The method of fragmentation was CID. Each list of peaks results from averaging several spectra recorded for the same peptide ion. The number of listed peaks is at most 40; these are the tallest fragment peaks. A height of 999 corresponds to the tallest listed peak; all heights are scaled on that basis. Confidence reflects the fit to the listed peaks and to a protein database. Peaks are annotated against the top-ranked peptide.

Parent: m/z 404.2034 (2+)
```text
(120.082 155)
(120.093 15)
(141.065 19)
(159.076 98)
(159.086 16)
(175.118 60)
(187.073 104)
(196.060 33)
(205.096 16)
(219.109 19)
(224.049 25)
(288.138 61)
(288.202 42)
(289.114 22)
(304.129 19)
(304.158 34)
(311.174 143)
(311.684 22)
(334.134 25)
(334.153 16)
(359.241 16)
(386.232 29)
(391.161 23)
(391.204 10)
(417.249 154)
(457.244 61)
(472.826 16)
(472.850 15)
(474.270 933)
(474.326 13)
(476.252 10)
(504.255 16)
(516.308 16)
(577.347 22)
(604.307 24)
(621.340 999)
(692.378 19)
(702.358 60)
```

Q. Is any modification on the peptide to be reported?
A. No, none.

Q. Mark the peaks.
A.
120.082 → imm. F
159.076 → a2
175.118 → y1
187.073 → b2
205.096 → int(FG)
304.158 → y2
311.174 → y5²⁺
391.161 → b4
417.249 → y3
457.244 → y4-NH3
474.270 → y4
476.252 → a5
504.255 → b5
604.307 → y5-NH3
621.340 → y5
692.378 → y6

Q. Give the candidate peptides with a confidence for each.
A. DAFGLER
Confidence in the match: 99%

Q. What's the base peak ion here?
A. For m/z 621.340, the assignment is y5: the last 5 residues (FGLER), charge 1+.

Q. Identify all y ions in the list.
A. y1, y2, y3, y4, y5 and y6.

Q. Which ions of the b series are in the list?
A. b2, b4 and b5.

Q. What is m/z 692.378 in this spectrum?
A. The ion y6 gives the peak at m/z 692.378; it corresponds to the last 6 residues (AFGLER), charge 1+.